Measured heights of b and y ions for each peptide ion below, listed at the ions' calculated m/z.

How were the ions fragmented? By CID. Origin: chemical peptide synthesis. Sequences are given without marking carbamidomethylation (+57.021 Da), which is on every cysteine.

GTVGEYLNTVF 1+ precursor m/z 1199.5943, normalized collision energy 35
593.329: 3 = y5;
720.356: 14 = b7;
756.393: 3 = y6;
834.399: 16 = b8;
885.435: 5 = y7;
935.447: 24 = b9;
942.457: 5 = y8;
1034.515: 100 = b10;
1041.525: 5 = y9

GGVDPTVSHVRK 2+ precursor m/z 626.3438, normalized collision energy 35
214.119: 2 = b3;
303.214: 2 = y2;
329.146: 6 = b4;
402.282: 2 = y3;
413.748: 2 = y7++;
462.275: 100 = y8++;
519.788: 10 = y9++;
527.246: 2 = b6;
539.341: 4 = y4;
553.291: 6 = b11++;
569.322: 3 = y10++;
597.833: 2 = y11++;
713.346: 2 = b8;
725.442: 5 = y6;
826.489: 2 = y7;
850.405: 2 = b9;
923.542: 17 = y8;
949.474: 3 = b10;
1038.569: 2 = y9

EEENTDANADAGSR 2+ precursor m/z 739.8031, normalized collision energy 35
259.092: 3 = b2;
262.151: 7 = y2;
319.172: 35 = y3;
388.135: 5 = b3;
390.210: 50 = y4;
438.694: 1 = y9++;
502.178: 5 = b4;
505.237: 71 = y5;
546.239: 5 = y11++;
576.274: 65 = y6;
603.226: 14 = b5;
610.761: 25 = y12++;
675.282: 3 = y13++;
690.317: 100 = y7;
718.253: 17 = b6;
761.354: 82 = y8;
789.290: 11 = b7;
876.381: 91 = y9;
903.333: 7 = b8;
974.370: 10 = b9;
977.428: 48 = y10;
1089.397: 17 = b10;
1091.471: 30 = y11;
1160.434: 8 = b11;
1217.455: 2 = b12;
1220.514: 11 = y12;
1304.487: 3 = b13

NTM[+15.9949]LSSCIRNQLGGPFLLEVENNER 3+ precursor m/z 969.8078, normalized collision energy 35
304.162: 1 = y2;
363.133: 7 = b3;
418.204: 5 = y3;
476.217: 5 = b4;
532.247: 22 = y4;
540.252: 2 = b9++;
558.288: 2 = y9++;
563.249: 4 = b5;
597.274: 3 = b10++;
631.822: 3 = y10++;
650.281: 2 = b6;
661.290: 57 = y5;
680.349: 28 = y11++;
708.859: 30 = y12++;
717.845: 9 = b12++;
737.370: 17 = y13++;
746.356: 6 = b13++;
760.358: 49 = y6;
774.867: 14 = b14++;
793.912: 15 = y14++;
810.312: 3 = b7;
823.393: 3 = b15++;
857.942: 6 = y15++;
889.401: 91 = y7;
896.927: 16 = b16++;
914.963: 6 = y16++;
923.396: 9 = b8;
953.469: 43 = b17++;
993.014: 52 = y17++;
1002.485: 100 = y8;
1010.011: 30 = b18++;
1049.556: 14 = y18++;
1074.532: 34 = b19++;
1079.497: 10 = b9;
1115.569: 41 = y9;
1124.067: 26 = b20++;
1129.571: 17 = y19++;
1173.087: 34 = y20++;
1188.588: 22 = b21++;
1193.540: 5 = b10;
1216.603: 68 = y21++;
1245.609: 8 = b22++;
1262.638: 4 = y10;
1273.145: 41 = y22++;
1302.631: 6 = b23++;
1321.599: 10 = b11;
1346.663: 17 = y23++;
1359.690: 20 = y11;
1367.152: 2 = b24++;
1397.187: 1 = y24++;
1416.712: 13 = y12;
1434.683: 19 = b12;
1473.733: 34 = y13;
1491.704: 10 = b13;
1548.726: 12 = b14;
1586.817: 4 = y14;
1792.847: 1 = b16

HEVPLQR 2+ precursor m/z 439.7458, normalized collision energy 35
175.119: 5 = y1;
257.161: 2 = y4++;
267.109: 55 = b2;
303.178: 1 = y2;
366.177: 25 = b3;
416.262: 2 = y3;
513.314: 74 = y4;
576.314: 3 = b5;
612.383: 100 = y5;
704.373: 5 = b6;
741.425: 47 = y6

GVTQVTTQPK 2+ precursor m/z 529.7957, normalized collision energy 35
157.097: 1 = b2;
244.166: 40 = y2;
258.145: 7 = b3;
372.224: 18 = y3;
386.203: 5 = b4;
401.227: 4 = y7++;
451.751: 100 = y8++;
473.272: 25 = y4;
485.272: 38 = b5;
574.320: 77 = y5;
586.320: 15 = b6;
673.388: 39 = y6;
687.367: 14 = b7;
801.446: 15 = y7;
815.426: 51 = b8;
902.494: 11 = y8;
912.479: 1 = b9

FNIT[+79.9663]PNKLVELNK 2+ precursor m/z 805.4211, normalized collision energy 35
261.156: 15 = y2;
262.119: 24 = b2;
358.221: 3 = y6++;
374.240: 22 = y3;
375.203: 7 = b3;
448.207: 2 = b7++;
503.282: 29 = y4;
504.749: 7 = b8++;
527.816: 7 = y9++;
554.284: 3 = b9++;
556.217: 4 = b4;
602.351: 20 = y5;
618.323: 9 = y10++;
618.805: 3 = b10++;
653.269: 2 = b5;
674.865: 37 = y11++;
675.347: 13 = b11++;
715.435: 31 = y6;
731.887: 10 = y12++;
732.368: 9 = b12++;
767.312: 6 = b6;
843.530: 7 = y7;
895.407: 12 = b7;
957.573: 5 = y8;
1008.491: 11 = b8;
1054.625: 100 = y9;
1107.560: 32 = b9;
1235.640: 6 = y10;
1236.602: 27 = b10;
1348.724: 5 = y11;
1349.687: 22 = b11;
1463.729: 10 = b12

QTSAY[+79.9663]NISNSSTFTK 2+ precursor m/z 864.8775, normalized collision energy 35
248.160: 2 = y2;
317.146: 1 = b3;
392.695: 1 = y7++;
395.229: 20 = y3;
436.211: 1 = y8++;
492.753: 2 = y9++;
496.277: 19 = y4;
583.309: 27 = y5;
631.212: 5 = b5;
670.341: 47 = y6;
671.290: 8 = y11++;
706.808: 12 = y12++;
745.255: 5 = b6;
750.324: 21 = y13++;
784.384: 54 = y7;
800.848: 33 = y14++;
871.416: 100 = y8;
945.371: 6 = b8;
984.500: 30 = y9;
1059.414: 7 = b9;
1098.543: 53 = y10;
1146.446: 4 = b10;
1233.478: 2 = b11;
1341.572: 31 = y11;
1412.609: 10 = y12;
1481.594: 6 = b13;
1499.641: 20 = y13;
1582.642: 6 = b14

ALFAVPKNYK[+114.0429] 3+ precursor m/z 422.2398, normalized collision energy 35
185.128: 17 = b2;
261.156: 8 = y1;
332.197: 3 = b3;
364.229: 2 = b7++;
382.208: 33 = y5++;
403.234: 10 = b4;
431.743: 6 = y6++;
467.261: 9 = y7++;
502.302: 19 = b5;
540.795: 100 = y8++;
597.338: 3 = y9++;
763.410: 9 = y5

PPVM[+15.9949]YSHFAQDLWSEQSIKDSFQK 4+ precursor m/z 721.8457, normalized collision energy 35
255.140: 1 = y4++;
275.171: 2 = y2;
294.181: 4 = b3;
312.653: 1 = y5++;
360.861: 2 = y9+++;
376.701: 6 = y6++;
414.689: 30 = b7++;
422.240: 5 = y3;
432.886: 2 = y11+++;
433.243: 4 = y7++;
441.217: 2 = b4;
476.759: 5 = y8++;
488.223: 43 = b8++;
494.912: 4 = y12+++;
509.272: 28 = y4;
523.742: 27 = b9++;
532.607: 19 = y13+++;
540.788: 16 = y9++;
570.949: 8 = y14+++;
587.771: 19 = b10++;
604.280: 10 = b5;
605.309: 12 = y10++;
613.635: 20 = y15+++;
624.299: 22 = y5;
637.315: 16 = y16+++;
645.285: 100 = b11++;
648.825: 33 = y11++;
686.337: 36 = y17+++;
691.312: 22 = b6;
701.827: 53 = b12++;
732.024: 5 = y18+++;
741.865: 49 = y12++;
752.394: 19 = y6;
754.361: 8 = b19+++;
761.034: 11 = y19+++;
792.704: 20 = b20+++;
794.866: 20 = b13++;
798.407: 46 = y13++;
815.389: 17 = y20+++;
821.714: 13 = b21+++;
828.371: 52 = b7;
838.382: 19 = b14++;
855.920: 36 = y14++;
864.401: 11 = y21+++;
865.478: 16 = y7;
870.737: 19 = b22+++;
897.423: 20 = y22+++;
902.904: 23 = b15++;
913.423: 20 = b23+++;
919.950: 63 = y15++;
929.774: 52 = y23+++;
952.510: 27 = y8;
955.468: 92 = y16++;
966.933: 16 = b16++;
975.439: 14 = b8;
1010.449: 14 = b17++;
1029.002: 13 = y17++;
1046.476: 6 = b9;
1066.991: 4 = b18++;
1080.568: 4 = y9;
1097.532: 2 = y18++;
1141.048: 2 = y19++;
1174.535: 5 = b10;
1209.611: 5 = y10;
1232.068: 4 = b21++;
1289.562: 2 = b11;
1296.643: 7 = y11;
1305.602: 4 = b22++;
1402.646: 4 = b12

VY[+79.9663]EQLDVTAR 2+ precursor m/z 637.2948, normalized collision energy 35
246.156: 11 = y2;
337.695: 2 = y6++;
343.105: 52 = b2;
347.204: 51 = y3;
446.272: 43 = y4;
466.246: 1 = y8++;
472.148: 32 = b3;
561.299: 100 = y5;
587.761: 9 = y9++;
600.207: 38 = b4;
674.383: 56 = y6;
713.291: 38 = b5;
802.442: 42 = y7;
828.318: 28 = b6;
927.386: 27 = b7;
931.484: 88 = y8;
1028.434: 7 = b8;
1099.471: 4 = b9;
1174.514: 12 = y9